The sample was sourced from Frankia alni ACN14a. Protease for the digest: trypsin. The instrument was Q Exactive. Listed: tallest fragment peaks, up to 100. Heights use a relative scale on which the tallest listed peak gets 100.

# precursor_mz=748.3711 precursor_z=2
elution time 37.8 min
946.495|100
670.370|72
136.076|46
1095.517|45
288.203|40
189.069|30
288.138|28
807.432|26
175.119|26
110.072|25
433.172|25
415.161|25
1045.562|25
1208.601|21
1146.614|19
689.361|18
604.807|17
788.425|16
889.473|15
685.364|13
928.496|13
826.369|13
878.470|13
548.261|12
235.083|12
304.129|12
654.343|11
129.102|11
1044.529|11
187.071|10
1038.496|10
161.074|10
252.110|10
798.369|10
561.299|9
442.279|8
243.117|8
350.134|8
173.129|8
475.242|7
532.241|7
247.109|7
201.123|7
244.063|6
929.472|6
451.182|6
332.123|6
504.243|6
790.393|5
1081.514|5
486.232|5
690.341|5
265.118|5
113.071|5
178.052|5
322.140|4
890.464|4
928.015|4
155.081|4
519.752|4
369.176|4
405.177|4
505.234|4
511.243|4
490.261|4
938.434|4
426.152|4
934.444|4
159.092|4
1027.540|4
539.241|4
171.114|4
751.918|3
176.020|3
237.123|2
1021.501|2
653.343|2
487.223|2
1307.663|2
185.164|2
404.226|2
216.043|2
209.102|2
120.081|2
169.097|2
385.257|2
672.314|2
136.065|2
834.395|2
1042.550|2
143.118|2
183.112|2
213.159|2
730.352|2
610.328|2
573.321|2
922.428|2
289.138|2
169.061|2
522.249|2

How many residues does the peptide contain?
A total of 14 residues.

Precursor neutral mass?
Result 1494.728 Da; calc: (m/z − 1.00728) × 2.

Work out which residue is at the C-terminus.
Arginine, symbol R.

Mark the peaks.
110.072: immonium H
143.118: internal LG-CO
155.081: internal GP
161.074: a2+
171.114: internal LG
175.119: y1+
185.164: internal VL-CO
189.069: b2+
209.102: internal AH
213.159: internal VL
288.138: b3+
288.203: y2+
385.257: y3+
442.279: y4+
511.243: y9-NH3++
519.752: y9++
548.261: y10++
573.321: y5+
604.807: y11++
653.343: y6-NH3+
654.343: y12++
670.370: y6+
790.393: y7-NH3+
798.369: a8+
807.432: y7+
826.369: b8+
878.470: y8+
1038.496: y9+
1095.517: y10+
1208.601: y11+
1307.663: y12+

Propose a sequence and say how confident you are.
GMVLGC[Carbamidomethyl]AHPMGPLR
Estimated confidence: secure, 99%
Other candidates: nothing close

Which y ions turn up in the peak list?
y1, y2, y3, y4, y5, y6, y7, y8, y9, y10, y11 and y12.

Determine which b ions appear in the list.
b2, b3 and b8.

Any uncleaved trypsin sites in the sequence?
No.